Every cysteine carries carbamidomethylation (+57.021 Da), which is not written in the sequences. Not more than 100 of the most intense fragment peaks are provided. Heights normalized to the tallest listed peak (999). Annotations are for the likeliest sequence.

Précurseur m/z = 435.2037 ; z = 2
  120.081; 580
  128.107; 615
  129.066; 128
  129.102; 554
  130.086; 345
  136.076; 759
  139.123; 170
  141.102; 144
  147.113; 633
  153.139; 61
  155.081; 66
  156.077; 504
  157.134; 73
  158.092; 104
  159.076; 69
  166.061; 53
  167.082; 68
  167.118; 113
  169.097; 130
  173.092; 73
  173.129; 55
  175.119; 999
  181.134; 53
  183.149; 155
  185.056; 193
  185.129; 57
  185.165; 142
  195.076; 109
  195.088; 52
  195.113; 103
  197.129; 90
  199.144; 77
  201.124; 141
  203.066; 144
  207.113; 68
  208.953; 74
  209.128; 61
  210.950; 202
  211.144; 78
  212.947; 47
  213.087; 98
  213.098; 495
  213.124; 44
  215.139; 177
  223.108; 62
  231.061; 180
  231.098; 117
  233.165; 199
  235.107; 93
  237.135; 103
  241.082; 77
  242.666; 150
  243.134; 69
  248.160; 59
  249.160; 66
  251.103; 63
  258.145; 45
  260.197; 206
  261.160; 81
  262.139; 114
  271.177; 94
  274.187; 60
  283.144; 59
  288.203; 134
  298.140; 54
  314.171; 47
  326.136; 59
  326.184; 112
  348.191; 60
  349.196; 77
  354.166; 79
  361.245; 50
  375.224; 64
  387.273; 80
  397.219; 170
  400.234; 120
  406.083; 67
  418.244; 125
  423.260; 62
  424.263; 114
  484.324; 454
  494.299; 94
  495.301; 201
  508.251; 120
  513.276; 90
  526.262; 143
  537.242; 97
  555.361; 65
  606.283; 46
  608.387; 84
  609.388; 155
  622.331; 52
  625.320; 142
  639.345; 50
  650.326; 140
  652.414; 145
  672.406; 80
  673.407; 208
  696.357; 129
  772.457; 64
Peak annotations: y1 156.08, y2-H2O 195.09, a2 203.07, y2 213.10, b2 231.06, b3-H2O 326.14, y3 326.18, y4 397.22, y5-H2O 508.25, y5 526.26, y6 639.35
Candidates, best first: {"DDLEALGH": "90%"}
Modified residues: none; Molecular formula: C36H56N10O15; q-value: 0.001; Peptide ends: one end was not made by the enzyme; Stretches of unproven order: none

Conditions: Species of origin: Homo sapiens. Recorded for this sample: strain: MOLM-14; material: cells; genotype: NRAS G12C; extract: multiplexed kinase inhibitor bead enrichment. Digestion enzyme: trypsin. Instrument and fragmentation method: Q Exactive HF, HCD.